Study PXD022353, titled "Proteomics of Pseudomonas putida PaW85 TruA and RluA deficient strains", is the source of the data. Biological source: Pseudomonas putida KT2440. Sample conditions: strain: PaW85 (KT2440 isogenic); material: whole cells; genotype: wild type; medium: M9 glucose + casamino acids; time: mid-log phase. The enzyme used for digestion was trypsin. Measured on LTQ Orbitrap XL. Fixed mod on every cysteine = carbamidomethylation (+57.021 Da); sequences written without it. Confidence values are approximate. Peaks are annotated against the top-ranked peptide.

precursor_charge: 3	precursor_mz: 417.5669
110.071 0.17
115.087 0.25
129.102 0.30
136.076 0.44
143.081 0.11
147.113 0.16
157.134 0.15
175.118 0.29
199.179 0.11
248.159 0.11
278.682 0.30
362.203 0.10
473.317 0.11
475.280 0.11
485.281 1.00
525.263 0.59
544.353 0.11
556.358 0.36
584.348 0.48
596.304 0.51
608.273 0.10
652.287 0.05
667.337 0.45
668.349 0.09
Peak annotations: y1 +K (147.11), y2 +T (248.16), y3 +N (362.20), y4 +Y (525.26), y5 +A (596.30), y6 +A (667.34), b5 (485.28), b6 +V (584.35), y1-H2O (129.10), a6 (556.36), internal AA-CO (115.09), internal AA (143.08), immonium Y (136.08)
Possible identities:
#1 GRTIGVAAYNTK, probability 0.99
PTMs: none | Elemental formula: C54H91N17O17 | Explained intensity: 75% | Cleavages seen: 7 of 11 | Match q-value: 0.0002 | Protein match: NADH-quinone oxidoreductase subunit C/D (nuoC, Q88FH5) | Protein positions: 400-411 | Neutral mass: 1249.679 Da